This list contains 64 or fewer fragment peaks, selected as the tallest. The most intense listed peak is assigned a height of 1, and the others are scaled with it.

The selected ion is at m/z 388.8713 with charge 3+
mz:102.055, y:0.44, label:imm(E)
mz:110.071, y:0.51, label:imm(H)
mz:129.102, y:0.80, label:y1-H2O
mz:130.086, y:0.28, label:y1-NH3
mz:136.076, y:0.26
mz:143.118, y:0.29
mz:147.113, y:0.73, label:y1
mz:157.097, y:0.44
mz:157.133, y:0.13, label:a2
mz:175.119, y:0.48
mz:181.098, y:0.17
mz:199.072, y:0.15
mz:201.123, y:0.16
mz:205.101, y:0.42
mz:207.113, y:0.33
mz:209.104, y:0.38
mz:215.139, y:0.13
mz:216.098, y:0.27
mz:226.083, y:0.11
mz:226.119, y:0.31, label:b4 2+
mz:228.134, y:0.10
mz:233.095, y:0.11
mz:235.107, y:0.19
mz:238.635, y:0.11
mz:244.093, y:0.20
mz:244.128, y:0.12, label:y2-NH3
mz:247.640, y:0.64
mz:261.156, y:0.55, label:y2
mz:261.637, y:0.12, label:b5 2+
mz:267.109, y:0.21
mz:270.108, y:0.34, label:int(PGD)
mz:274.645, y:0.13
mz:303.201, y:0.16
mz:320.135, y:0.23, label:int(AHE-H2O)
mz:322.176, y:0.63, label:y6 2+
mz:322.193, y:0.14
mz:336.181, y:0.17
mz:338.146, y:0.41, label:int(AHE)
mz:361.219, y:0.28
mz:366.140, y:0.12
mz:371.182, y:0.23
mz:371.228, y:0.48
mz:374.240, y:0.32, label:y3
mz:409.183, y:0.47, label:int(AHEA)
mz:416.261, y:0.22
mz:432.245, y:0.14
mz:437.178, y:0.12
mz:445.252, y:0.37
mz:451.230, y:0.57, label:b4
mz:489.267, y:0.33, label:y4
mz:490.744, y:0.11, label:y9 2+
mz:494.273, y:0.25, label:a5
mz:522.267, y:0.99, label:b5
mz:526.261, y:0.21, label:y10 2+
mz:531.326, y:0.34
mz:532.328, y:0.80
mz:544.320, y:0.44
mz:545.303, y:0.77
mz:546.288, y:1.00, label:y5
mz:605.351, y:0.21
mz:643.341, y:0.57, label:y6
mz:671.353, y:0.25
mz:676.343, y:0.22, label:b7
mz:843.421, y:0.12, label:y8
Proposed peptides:
- LAHEAPGDLNK 99%
Mods: none
Calculated mass: 1163.5935 Da
Mass error: -1.2 ppm
Observed mass: 1163.592 Da
Stretches of unproven order: none

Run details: Peptides were generated by digestion with trypsin. Fragmentation was carried out by HCD, with Orbitrap Exploris 480 as the instrument.